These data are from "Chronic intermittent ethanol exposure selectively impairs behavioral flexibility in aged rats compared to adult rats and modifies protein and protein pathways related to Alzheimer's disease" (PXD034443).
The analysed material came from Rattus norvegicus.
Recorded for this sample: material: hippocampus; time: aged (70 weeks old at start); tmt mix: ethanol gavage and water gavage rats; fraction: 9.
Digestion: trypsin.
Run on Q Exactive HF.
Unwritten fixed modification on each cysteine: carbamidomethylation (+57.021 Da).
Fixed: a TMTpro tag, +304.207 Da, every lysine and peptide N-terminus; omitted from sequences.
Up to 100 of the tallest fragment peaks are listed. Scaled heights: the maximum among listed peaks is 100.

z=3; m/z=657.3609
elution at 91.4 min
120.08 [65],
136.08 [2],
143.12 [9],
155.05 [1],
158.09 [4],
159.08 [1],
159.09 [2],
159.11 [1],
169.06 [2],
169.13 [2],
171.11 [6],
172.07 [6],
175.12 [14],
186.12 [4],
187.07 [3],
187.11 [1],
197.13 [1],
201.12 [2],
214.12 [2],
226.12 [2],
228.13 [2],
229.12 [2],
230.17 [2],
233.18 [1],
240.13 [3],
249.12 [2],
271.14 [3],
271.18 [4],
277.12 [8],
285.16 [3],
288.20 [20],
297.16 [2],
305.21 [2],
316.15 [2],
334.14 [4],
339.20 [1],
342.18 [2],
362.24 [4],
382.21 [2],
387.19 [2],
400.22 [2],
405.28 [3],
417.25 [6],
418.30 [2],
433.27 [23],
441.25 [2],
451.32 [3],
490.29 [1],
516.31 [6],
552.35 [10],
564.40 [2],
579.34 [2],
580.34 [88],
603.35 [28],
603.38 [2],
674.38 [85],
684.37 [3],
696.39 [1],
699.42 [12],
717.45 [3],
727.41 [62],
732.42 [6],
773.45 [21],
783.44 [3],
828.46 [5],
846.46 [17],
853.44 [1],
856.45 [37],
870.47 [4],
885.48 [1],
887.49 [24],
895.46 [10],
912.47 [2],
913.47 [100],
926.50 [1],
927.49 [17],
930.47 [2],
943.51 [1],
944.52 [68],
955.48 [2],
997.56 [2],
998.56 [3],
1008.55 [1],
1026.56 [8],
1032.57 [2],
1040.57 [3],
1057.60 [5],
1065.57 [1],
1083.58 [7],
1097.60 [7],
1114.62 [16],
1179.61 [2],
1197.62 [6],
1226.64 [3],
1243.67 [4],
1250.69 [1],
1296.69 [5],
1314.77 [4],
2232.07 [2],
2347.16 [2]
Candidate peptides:
1) GAFFEGLGNVASVELR (confidence 0.99)
Formula: C83[13C]7H141N21[15N]2O26
Error: +0.8 ppm
Matched intensity: 90%
Backbone bonds with an ion: 15 of 15
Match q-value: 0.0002
Protein: Similar to human chromosome 17 open reading frame 75 (C10h17orf75, D3ZEJ9)
Position in protein: 212-227
Protein's organism: Rattus norvegicus
Neutral mass: 1969.061 Da
Order not shown by the fragments: none
Matched peaks: imm F at 120.08, GL-CO internal at 143.12, y1-NH3 at 158.09, AS internal at 159.08, SV-CO internal at 159.11, EG-H2O internal at 169.06, GL internal at 171.11, GN internal at 172.07, y1 at 175.12, NV-CO internal at 186.12, EG internal at 187.07, SV internal at 187.11, VE-CO internal at 201.12, NV internal at 214.12, GLG internal at 228.13, VE internal at 229.12, FE-CO internal at 249.12, GNV internal at 271.14, y2-NH3 at 271.18, FE internal at 277.12, LGN internal at 285.16, y2 at 288.20, intact tag at 305.21, SVE internal at 316.15, FEG internal at 334.14, GLGN internal at 342.18, b1 at 362.24, ASVE internal at 387.19, y3-NH3 at 400.22, a2 at 405.28, y3 at 417.25, b2 at 433.27, y4 at 516.31, a3 at 552.35, b3 at 580.34, y5 at 603.35, y6 at 674.38, a4 at 699.42, b4 at 727.41, y7 at 773.45, a5 at 828.46, b5 at 856.45, y8-NH3 at 870.47, a6 at 885.48, y8 at 887.49, b6-H2O at 895.46, b6 at 913.47, y9-H2O at 926.50, y9-NH3 at 927.49, y9 at 944.52, a7 at 998.56, b7-H2O at 1008.55, b7 at 1026.56, y10-NH3 at 1040.57, y10 at 1057.60, b8-H2O at 1065.57, b8 at 1083.58, y11-NH3 at 1097.60, y11 at 1114.62, b9-H2O at 1179.61, b9 at 1197.62, y12-NH3 at 1226.64, y12 at 1243.67, b10 at 1296.69